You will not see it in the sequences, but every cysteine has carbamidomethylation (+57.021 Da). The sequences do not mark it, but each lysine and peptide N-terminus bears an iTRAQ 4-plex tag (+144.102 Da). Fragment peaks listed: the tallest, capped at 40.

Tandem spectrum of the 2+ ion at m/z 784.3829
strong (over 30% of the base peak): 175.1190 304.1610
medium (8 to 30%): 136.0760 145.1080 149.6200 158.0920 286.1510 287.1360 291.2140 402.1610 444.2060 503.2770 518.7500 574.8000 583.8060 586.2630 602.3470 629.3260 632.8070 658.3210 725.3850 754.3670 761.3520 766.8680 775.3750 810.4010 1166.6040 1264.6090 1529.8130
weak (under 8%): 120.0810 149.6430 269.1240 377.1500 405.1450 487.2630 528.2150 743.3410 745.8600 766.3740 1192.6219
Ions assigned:
- y1 +R, 175.1190
- y2 +E, 304.1610
- y5 +PID, 629.3260
- b3 +IMN, 503.2770
- b4 +V, 602.3470
- b10, 1264.6090
- y1-NH3, 158.0920
- y2-H2O, 286.1510
- y2-NH3, 287.1360
- y3-NH3, 402.1610
- precursor-H2O++, 775.3750
- cleaved tag, 145.1080
Assignment: IMNVIGEPIDER with a calcium ion in place of two protons (+37.947 Da) (unlocalised)
Certainty: 0.40
Alternative assignments: something else - 0.60
Precursor neutral mass: 1566.751 Da

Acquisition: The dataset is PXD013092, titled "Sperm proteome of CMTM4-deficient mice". The material is from Mus musculus. Proteins were subjected to digestion with trypsin. Instrument used: Q Exactive.